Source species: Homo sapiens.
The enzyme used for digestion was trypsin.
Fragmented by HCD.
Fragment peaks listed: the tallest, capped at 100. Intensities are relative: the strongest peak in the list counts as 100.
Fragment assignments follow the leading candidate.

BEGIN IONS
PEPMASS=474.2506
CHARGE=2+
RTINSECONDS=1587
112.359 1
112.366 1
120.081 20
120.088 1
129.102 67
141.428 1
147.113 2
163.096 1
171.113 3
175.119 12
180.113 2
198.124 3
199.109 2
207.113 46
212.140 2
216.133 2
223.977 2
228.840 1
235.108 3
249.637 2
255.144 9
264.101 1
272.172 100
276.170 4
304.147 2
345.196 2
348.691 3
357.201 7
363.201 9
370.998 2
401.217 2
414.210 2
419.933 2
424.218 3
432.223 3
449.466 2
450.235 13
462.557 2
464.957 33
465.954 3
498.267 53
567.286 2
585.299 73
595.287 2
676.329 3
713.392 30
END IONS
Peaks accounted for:
imm(F)	120.081
y1	175.119
KS-H2O internal	198.124
a2	207.113
KS internal	216.133
b2	235.108
y4^2+	249.637
y2-NH3	255.144
y2	272.172
FK internal	276.170
b3-H2O	345.196
y6-NH3^2+	348.691
y6^2+	357.201
b3	363.201
y3	401.217
b4-H2O	432.223
b4	450.235
y4	498.267
y5-H2O	567.286
y5	585.299
b6	676.329
y6	713.392
Match: SFKSPEPR
P(correct): 99%
Could also be: none found
Mods: none; Precursor error: -0.6 ppm; Explained intensity: 74%; Bond coverage: 6 of 7; Protein: Kit ligand (KITLG, P21583); Position in protein: 126-133; Residues the ladder does not order: S1-F2